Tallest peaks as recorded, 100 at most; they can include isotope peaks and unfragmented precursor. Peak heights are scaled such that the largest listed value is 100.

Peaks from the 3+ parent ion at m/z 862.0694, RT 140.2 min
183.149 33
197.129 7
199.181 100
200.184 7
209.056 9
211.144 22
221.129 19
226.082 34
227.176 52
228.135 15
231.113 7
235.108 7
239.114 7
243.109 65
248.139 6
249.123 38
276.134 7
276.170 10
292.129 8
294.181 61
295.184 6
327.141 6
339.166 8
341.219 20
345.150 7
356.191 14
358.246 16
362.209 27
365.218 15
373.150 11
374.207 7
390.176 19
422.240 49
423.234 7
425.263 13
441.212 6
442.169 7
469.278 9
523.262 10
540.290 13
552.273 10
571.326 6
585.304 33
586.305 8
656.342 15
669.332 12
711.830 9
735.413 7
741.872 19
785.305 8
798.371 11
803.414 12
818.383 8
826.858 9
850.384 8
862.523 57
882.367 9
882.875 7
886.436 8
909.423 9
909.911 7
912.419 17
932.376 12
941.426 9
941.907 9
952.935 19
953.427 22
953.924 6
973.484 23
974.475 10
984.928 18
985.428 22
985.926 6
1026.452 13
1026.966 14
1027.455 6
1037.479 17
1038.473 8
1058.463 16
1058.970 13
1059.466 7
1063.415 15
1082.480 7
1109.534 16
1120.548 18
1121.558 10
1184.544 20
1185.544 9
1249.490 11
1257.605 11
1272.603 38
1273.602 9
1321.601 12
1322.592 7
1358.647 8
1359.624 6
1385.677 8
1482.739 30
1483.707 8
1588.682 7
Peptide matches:
#1 LLNQFSTQDDTHFSM[Oxidation]FAYGAFK | 0.99
PTMs: oxidation on M15
Chemical formula: C118H166N28O36S
Error: +4.8 ppm
Matched intensity: 44%
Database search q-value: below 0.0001
From protein: VWFA domain-containing protein (CELE_T19D12.4, O76836)
Residues: 811-832
Taxon: Caenorhabditis elegans
Neutral mass: 2583.186 Da
Residues whose order the peaks leave open: S6-Q8, S14-M15, F21-K22
Peak labels: 199.181: a2+; 200.184: a2+ iso1; 227.176: b2+; 276.134: internal GAF; 276.170: y2-H2O+; 292.129: internal AYG; 294.181: y2+; 295.184: y2+ iso1; 341.219: b3+; 356.191: internal LNQ; 365.218: y3+; 390.176: internal NQF; 422.240: y4+; 469.278: b4+; 585.304: y5+; 586.305: y5+ iso1; 656.342: y6+; 711.830: y12++; 803.414: y7+; 826.858: y14++; 882.367: y15-NH3++; 882.875: y15-NH3++ iso1; 973.484: y9-CH4SO+; 984.928: y17++; 985.428: y17++ iso1; 985.926: y17++ iso2; 1037.479: y9+; 1058.463: y18++; 1058.970: y18++ iso1; 1059.466: y18++ iso2; 1120.548: y10-CH4SO+; 1121.558: y10-CH4SO+ iso1; 1184.544: y10+; 1185.544: y10+ iso1; 1257.605: y11-CH4SO+; 1321.601: y11+; 1358.647: y12-CH4SO+
Probably mixed in: KLPIYSEDLIEEFK/2 at m/z 862.46, with 1109.534: y9+; 1272.603: y10+; 1385.677: y11+; 1482.739: y12+

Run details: The study's record names Caenorhabditis elegans and Homo sapiens. The sample was digested using trypsin. These are HCD spectra acquired on Q Exactive HF.